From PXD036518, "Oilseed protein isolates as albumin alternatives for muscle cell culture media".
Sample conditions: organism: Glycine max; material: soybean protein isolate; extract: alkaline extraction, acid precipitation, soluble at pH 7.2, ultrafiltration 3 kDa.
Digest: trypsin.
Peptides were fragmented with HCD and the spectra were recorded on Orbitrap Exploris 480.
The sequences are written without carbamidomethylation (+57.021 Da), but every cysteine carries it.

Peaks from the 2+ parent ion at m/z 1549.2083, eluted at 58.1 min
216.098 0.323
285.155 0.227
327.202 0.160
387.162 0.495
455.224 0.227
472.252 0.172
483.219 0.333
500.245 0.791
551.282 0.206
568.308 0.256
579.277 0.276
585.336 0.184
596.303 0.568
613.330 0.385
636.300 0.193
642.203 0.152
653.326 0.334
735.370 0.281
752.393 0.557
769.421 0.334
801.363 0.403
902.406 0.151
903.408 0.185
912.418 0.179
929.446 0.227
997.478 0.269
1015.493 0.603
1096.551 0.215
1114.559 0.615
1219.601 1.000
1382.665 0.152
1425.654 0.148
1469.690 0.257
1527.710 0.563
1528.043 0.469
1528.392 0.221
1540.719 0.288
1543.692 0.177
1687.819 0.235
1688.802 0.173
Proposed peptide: NTGNLLGVCGM(+15.99)NYFASYPTKEESETLVS - 0.90
Modified residues: oxidation on M11
Calculated mass: 3096.4056 Da
Share of listed intensity explained: 55%
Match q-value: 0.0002
Peptide ends: one end was not made by the enzyme
Order not shown by the fragments: N1-T2, G3-N4, G7-V8, G10-Y13, P18-S28
Peak annotations: 216.098 is b2 | 285.155 is internal GNL | 327.202 is internal PTK | 387.162 is b4 | 472.252 is a5 | 483.219 is b5-NH3 | 500.245 is b5 | 585.336 is a6 | 596.303 is b6-NH3 | 613.330 is b6 | 653.326 is b7-NH3 | 752.393 is b8-NH3 | 769.421 is b8 | 912.418 is b9-NH3 | 929.446 is b9 | 1219.601 is y11 | 1382.665 is y12 | 1469.690 is y13 | 1540.719 is y14 | 1687.819 is y15